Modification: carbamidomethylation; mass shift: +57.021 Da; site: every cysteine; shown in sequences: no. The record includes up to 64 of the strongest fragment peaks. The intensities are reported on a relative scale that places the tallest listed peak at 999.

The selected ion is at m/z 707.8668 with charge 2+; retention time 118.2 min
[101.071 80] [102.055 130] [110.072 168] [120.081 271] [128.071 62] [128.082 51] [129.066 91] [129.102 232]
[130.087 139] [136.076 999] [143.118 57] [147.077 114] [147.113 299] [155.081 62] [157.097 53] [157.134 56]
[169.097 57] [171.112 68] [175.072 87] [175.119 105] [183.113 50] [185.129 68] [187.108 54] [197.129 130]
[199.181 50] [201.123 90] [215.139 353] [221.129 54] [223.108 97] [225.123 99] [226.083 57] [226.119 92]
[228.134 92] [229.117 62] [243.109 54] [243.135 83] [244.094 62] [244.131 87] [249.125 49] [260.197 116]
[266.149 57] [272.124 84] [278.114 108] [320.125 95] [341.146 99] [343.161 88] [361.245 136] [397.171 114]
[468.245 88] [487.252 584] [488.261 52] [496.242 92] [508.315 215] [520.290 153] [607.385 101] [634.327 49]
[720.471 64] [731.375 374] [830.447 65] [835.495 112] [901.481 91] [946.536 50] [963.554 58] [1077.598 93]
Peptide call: SSYNQDLVFTLK
Chance of being right: 99%
Other candidates: none
Bonds covered: 10 of 11; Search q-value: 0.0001; Source protein: Laminin-like protein lam-2 (lam-2, Q18823); Taxon: Caenorhabditis elegans; Order not fixed by the main ion series: none
Labelled peaks: {"101.071": "Q immonium", "120.081": "F immonium", "129.102": "y1-H2O", "130.087": "y1-NH3", "136.076": "Y immonium", "147.077": "a2", "147.113": "y1", "175.072": "b2", "260.197": "y2", "320.125": "b3-H2O", "361.245": "y3", "508.315": "y4", "607.385": "y5", "720.471": "y6", "835.495": "y7", "946.536": "y8-NH3", "963.554": "y8", "1077.598": "y9"}

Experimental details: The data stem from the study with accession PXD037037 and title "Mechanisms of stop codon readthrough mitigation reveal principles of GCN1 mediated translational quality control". Species listed for the study: Caenorhabditis elegans and Homo sapiens. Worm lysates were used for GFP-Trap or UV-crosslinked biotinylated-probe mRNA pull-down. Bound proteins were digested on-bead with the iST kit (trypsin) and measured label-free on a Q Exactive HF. Proteins were subjected to digestion with trypsin. Recorded with HCD fragmentation (instrument: Q Exactive HF).